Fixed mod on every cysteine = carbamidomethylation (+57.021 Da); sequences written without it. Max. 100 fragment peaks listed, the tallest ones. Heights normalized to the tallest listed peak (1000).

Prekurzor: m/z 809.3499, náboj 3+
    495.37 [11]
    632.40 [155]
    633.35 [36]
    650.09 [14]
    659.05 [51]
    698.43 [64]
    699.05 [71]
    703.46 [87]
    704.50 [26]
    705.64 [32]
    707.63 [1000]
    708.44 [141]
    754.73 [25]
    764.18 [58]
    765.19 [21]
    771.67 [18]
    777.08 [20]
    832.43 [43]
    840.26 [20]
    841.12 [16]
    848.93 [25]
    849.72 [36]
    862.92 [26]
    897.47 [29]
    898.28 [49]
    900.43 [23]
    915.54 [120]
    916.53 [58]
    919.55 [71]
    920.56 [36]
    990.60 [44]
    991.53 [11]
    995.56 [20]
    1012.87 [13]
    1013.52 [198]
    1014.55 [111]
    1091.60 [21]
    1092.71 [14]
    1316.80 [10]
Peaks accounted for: y6 = 632.40; y7 +A = 703.46; y8 +E = 832.43; y9 +S = 919.55; y10 +A = 990.60; y11 +T = 1091.60; y13 +PQ = 1316.80; y13(2+) = 659.05; y14(2+) +P = 707.63; y15(2+) +L = 764.18; b8 = 900.43; b9 +L = 1013.52; b17(2+) = 898.28; y14-H2O(2+) = 698.43; b9-H3PO4 = 915.54; b9-H2O = 995.56; b14-H3PO4(2+) = 705.64; b17-H3PO4(2+) = 848.93; b18-H3PO4(2+) = 897.47; y6 iso1 = 633.35; y7 iso1 = 704.50; b9-H3PO4 iso1 = 916.53; y10 iso1 = 991.53; b9 iso1 = 1014.55
Leading candidate: GSKSEDS(+79.97)ELPPQTASEAPSEGSR (prob. 0.60); GSKS(+79.97)EDSELPPQTASEAPSEGSR (prob. 0.20); GS(+79.97)KSEDSELPPQTASEAPSEGSR (prob. 0.15)
Positional isomers that this scan does not fully resolve.
From protein: SH3 and PX domain-containing protein 2A (SH3PXD2A, Q5TCZ1); Taxon: Homo sapiens

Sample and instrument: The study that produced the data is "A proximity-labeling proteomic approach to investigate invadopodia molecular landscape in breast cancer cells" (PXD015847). The sample derives from Homo sapiens. Sample details: strain: MDA-MB-231; material: cells; extract: avidin pulldown of biotinylated proteins. Digestion enzyme: trypsin. The experiment used LTQ Orbitrap Velos as its mass spectrometer. Expect fragment mass errors of up to 0.5 m/z.